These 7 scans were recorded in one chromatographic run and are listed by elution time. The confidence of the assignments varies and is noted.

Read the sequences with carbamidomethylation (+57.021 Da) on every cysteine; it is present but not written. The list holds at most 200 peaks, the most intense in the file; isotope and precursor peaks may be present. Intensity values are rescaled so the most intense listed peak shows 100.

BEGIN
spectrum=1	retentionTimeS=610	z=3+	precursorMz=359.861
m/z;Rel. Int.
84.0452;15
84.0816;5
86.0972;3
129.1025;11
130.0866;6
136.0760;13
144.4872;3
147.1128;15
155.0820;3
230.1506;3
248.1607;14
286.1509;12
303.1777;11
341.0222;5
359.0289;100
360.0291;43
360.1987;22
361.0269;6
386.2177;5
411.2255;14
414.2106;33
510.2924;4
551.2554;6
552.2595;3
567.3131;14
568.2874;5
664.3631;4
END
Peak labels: {"147.1128": "y(1) +K", "248.1607": "y(2) +T", "411.2255": "y(3) +Y", "510.2924": "y(4) +V", "567.3131": "y(5) +G", "664.3631": "y(6) +P", "286.1509": "b(2) +RE", "414.2106": "b(3) +Q", "568.2874": "b(5) +PG", "129.1025": "y(1)-H2O", "130.0866": "y(1)-NH3", "230.1506": "y(2)-H2O", "551.2554": "b(5)-NH3", "386.2177": "a(3)", "155.0820": "int. PG", "84.0452": "imm. E-H2O", "84.0816": "imm. K-NH3", "136.0760": "imm. Y", "552.2595": "b(5)-NH3+i"}
Top hit: REQPGVYTK, probability 99%

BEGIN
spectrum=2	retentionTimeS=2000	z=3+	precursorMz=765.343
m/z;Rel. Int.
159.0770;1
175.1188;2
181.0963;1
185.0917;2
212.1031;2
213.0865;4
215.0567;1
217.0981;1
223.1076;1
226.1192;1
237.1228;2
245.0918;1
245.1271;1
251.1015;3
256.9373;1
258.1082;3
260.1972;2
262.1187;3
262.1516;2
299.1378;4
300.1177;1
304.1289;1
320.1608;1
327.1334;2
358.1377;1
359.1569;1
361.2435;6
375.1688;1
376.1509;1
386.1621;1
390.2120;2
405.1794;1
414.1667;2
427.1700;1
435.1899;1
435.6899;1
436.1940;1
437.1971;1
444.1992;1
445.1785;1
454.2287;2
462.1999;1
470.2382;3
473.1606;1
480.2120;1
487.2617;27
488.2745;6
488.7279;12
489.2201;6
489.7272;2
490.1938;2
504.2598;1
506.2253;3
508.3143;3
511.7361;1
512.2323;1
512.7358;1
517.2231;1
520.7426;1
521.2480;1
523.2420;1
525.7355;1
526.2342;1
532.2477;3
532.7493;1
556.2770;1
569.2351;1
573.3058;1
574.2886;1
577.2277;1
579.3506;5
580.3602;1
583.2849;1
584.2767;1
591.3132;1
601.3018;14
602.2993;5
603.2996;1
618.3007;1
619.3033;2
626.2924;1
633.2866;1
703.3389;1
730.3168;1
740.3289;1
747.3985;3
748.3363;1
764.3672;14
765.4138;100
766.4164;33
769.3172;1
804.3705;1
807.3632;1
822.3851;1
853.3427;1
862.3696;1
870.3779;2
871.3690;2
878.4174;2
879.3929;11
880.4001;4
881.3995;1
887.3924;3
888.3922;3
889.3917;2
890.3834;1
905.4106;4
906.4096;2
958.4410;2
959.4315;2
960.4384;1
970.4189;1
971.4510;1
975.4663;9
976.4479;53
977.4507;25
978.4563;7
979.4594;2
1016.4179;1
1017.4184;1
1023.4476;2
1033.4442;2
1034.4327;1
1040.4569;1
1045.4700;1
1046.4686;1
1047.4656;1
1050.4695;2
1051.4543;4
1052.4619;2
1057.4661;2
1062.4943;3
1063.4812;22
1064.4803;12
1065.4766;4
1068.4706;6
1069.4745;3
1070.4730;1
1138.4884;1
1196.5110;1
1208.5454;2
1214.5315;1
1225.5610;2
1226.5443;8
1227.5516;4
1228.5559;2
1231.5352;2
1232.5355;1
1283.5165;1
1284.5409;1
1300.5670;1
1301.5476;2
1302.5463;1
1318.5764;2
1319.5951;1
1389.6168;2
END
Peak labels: nothing assigned
Top hit: unknown
Several fragments fit a peptide of similar m/z: FNKNNEGTYYSPNYNPQSR, 3+, precursor 765.01. Ions: y(1) 175.1188, b(2) 262.1187, y(2) 262.1516, b(3) 390.2120, y(4) 487.2617, b(4) 504.2598, y(5) 601.3018, b(5) 618.3007, y(6) 764.3672, y(7) 878.4174, b(8) 905.4106, y(8) 975.4663, y(9) 1062.4943, b(9) 1068.4706, y(10) 1225.5610, b(10) 1231.5352, b(11) 1318.5764

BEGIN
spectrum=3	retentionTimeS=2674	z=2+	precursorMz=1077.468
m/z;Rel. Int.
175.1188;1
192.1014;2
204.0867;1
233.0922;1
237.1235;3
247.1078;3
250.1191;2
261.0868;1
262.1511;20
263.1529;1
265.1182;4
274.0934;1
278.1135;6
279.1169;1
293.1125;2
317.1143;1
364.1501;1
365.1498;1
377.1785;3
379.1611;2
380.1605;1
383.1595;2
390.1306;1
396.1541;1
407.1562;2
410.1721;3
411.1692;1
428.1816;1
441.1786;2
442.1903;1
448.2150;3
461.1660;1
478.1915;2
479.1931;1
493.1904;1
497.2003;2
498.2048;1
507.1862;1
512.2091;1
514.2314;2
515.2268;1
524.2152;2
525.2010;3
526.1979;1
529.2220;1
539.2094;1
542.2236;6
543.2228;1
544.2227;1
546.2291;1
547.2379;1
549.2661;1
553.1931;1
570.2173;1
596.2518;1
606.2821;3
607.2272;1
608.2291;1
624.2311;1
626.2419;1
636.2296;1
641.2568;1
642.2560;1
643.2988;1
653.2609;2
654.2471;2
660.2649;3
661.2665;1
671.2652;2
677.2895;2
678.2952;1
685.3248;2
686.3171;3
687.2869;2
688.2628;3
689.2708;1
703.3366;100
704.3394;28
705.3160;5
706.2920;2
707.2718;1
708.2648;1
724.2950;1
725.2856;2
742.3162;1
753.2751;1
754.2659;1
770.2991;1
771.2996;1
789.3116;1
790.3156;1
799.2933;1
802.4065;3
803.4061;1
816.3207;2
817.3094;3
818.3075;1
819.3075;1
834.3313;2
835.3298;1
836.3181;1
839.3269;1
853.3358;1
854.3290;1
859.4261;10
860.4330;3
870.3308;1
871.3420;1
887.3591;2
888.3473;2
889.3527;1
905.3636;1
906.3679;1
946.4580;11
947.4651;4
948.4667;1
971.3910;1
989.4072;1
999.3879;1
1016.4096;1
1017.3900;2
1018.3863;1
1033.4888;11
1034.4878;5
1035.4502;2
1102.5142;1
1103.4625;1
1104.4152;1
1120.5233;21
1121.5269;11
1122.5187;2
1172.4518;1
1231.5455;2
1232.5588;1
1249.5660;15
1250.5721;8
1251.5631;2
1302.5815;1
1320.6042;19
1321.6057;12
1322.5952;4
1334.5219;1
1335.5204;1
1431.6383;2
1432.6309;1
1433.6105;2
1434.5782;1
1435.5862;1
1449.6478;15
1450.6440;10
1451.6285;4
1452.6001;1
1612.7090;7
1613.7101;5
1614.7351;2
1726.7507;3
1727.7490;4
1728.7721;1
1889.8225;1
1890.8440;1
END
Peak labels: {"175.1188": "y(1) +R", "262.1511": "y(2) +S", "377.1785": "y(3) +D", "448.2150": "y(4) +A", "549.2661": "y(5) +T", "606.2821": "y(6) +G", "703.3366": "y(7) +P", "802.4065": "y(8) +V", "859.4261": "y(9) +G", "946.4580": "y(10) +S", "1033.4888": "y(11) +S", "1120.5233": "y(12) +S", "1249.5660": "y(13) +E", "1320.6042": "y(14) +A", "1449.6478": "y(15) +E", "1612.7090": "y(16) +Y", "1726.7507": "y(17) +N", "1889.8225": "y(18) +Y", "265.1182": "b(2) +YT", "428.1816": "b(3) +Y", "542.2236": "b(4) +N", "834.3313": "b(6) +YE", "905.3636": "b(7) +A", "685.3248": "y(7)-H2O", "686.3171": "y(7)-NH3", "1102.5142": "y(12)-H2O", "1231.5455": "y(13)-H2O", "1302.5815": "y(14)-H2O", "1431.6383": "y(15)-H2O", "247.1078": "b(2)-H2O", "410.1721": "b(3)-H2O", "524.2152": "b(4)-H2O", "525.2010": "b(4)-NH3", "688.2628": "b(5)-NH3", "816.3207": "b(6)-H2O", "817.3094": "b(6)-NH3", "887.3591": "b(7)-H2O", "888.3473": "b(7)-NH3", "1017.3900": "b(8)-NH3", "1104.4152": "b(9)-NH3", "1334.5219": "b(12)-H2O", "1434.5782": "b(13)-NH3", "237.1235": "a(2)", "514.2314": "a(4)", "250.1191": "int. YN-CO", "278.1135": "int. YN", "293.1125": "int. YE", "364.1501": "int. YEA", "379.1611": "int. TYN", "407.1562": "int. NYE", "441.1786": "int. YNY", "442.1903": "int. PGTAD", "478.1915": "int. NYEA", "493.1904": "int. YEAE", "529.2220": "int. PGTADS", "570.2173": "int. YNYE", "263.1529": "y(2)+i", "279.1169": "int. YN+i", "380.1605": "int. TYN+i", "543.2228": "b(4)+i", "544.2227": "b(4)+2i", "689.2708": "b(5)-NH3+i", "704.3394": "y(7)+i", "803.4061": "y(8)+i", "818.3075": "b(6)-NH3+i", "819.3075": "b(6)-NH3+2i", "835.3298": "b(6)+i", "860.4330": "y(9)+i", "889.3527": "b(7)-NH3+i", "906.3679": "b(7)+i", "947.4651": "y(10)+i", "948.4667": "y(10)+2i", "1018.3863": "b(8)-NH3+i", "1034.4878": "y(11)+i", "1121.5269": "y(12)+i", "1232.5588": "y(13)-H2O+i", "1250.5721": "y(13)+i", "1321.6057": "y(14)+i", "1335.5204": "b(12)-H2O+i", "1432.6309": "y(15)-H2O+i", "1435.5862": "b(13)-NH3+i", "1450.6440": "y(15)+i", "1613.7101": "y(16)+i", "1727.7490": "y(17)+i"}
Top hit: YTYNYEAESSSGVPGTADSR, probability 99%

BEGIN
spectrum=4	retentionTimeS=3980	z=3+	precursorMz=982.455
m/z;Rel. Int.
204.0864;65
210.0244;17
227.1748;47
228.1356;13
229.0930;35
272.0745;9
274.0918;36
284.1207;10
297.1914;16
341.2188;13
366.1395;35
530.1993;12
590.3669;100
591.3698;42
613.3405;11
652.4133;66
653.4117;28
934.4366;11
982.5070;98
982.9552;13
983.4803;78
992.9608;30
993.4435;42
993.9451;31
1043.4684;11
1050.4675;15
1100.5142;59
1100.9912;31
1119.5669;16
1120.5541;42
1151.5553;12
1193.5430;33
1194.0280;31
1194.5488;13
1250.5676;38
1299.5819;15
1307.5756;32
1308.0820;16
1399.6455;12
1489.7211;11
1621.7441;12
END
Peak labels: nothing assigned
Top hit: no reliable match

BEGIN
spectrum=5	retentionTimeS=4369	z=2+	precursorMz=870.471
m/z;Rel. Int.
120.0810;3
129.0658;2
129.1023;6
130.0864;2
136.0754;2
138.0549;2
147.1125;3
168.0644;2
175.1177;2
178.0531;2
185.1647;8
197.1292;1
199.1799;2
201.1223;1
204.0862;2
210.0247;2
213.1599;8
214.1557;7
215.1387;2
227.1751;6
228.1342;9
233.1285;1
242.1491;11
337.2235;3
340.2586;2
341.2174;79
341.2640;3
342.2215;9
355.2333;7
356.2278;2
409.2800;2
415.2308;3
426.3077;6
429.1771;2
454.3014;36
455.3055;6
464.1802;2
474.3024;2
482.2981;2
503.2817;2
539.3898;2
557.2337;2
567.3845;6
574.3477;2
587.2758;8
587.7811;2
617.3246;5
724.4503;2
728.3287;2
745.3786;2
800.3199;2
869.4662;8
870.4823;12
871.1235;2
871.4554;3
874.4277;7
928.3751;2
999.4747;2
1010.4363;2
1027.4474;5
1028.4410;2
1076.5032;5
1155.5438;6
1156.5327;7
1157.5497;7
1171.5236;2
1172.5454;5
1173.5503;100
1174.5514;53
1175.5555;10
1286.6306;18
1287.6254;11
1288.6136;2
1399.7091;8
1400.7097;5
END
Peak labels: nothing assigned
Top hit: no peptide assigned

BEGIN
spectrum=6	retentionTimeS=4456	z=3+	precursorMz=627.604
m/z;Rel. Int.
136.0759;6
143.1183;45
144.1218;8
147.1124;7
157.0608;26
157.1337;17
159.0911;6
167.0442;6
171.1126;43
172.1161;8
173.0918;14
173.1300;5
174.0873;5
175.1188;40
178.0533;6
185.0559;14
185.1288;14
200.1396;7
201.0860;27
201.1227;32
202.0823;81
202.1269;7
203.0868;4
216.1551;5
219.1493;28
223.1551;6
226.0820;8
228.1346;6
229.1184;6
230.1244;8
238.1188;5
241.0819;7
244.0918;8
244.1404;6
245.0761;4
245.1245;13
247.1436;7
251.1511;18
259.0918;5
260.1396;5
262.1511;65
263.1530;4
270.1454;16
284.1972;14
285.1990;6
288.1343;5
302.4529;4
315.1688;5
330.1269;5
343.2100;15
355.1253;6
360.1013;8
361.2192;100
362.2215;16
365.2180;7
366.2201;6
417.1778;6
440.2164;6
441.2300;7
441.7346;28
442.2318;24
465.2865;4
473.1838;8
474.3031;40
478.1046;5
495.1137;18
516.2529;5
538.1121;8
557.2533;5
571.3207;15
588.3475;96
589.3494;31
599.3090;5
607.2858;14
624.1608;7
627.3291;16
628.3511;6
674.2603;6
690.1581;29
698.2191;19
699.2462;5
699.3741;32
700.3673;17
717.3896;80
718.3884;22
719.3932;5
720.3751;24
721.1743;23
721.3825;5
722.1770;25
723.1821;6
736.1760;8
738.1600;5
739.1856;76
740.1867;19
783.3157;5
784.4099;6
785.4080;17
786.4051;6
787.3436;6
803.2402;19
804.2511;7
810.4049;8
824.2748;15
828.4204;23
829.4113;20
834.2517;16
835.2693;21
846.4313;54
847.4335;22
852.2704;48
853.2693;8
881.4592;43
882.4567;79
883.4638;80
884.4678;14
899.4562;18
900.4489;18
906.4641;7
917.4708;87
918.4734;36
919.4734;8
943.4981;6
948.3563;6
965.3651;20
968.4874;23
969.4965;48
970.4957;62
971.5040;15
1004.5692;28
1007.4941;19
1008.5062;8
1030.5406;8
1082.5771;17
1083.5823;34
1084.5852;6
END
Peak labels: nothing assigned
Top hit: unidentified

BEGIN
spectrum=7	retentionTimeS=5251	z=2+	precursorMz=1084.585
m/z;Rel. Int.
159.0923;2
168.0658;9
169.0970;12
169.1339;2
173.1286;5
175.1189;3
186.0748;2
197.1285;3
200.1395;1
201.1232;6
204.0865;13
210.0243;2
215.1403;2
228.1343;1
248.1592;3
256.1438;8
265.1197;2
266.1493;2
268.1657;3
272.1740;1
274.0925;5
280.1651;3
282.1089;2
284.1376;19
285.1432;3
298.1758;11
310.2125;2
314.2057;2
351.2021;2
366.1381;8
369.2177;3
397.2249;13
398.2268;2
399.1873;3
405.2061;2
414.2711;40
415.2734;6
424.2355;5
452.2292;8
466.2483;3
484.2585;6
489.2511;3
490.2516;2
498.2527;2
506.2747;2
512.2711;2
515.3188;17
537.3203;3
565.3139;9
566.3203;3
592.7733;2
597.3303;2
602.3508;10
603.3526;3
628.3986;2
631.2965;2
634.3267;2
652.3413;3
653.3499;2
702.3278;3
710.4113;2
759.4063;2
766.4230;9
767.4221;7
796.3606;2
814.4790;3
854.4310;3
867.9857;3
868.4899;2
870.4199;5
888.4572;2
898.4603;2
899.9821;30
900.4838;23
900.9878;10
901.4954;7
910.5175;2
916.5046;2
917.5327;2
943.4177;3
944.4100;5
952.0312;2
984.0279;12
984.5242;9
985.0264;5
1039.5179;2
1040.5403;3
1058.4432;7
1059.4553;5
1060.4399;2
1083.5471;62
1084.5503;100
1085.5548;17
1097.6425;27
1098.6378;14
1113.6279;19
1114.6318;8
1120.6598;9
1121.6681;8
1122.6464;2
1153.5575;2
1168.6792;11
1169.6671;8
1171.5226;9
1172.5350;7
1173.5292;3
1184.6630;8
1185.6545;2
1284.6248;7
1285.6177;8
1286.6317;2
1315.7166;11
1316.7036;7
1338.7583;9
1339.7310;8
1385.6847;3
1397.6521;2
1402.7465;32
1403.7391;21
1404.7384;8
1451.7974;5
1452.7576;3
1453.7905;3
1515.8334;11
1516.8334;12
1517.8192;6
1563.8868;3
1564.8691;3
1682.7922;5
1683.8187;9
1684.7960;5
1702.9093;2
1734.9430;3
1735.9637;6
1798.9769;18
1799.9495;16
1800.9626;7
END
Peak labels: nothing assigned
Top hit: no reliable match
Several fragments fit a peptide of similar m/z: SLPAPWLSM[Oxidation]APVSWITPGLK, 2+, precursor 1084.09. Ions: b(2) 201.1232, b(3) 298.1758, y(4) 414.2711, y(5) 515.3188, y(6) 628.3986, b(6) 652.3413, y(7) 814.4790, y(10) 1097.6425, y(11) 1168.6792, y(12) 1315.7166, y(13) 1402.7465, y(14) 1515.8334

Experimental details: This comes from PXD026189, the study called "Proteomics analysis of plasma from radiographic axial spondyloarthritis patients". Species sampled: Homo sapiens. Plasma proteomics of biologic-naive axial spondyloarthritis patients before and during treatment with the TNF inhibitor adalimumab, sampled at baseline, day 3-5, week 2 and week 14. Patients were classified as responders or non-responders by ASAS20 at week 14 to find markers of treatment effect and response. Digestion of the proteins employed trypsin. Acquisition instrument: Q Exactive HF.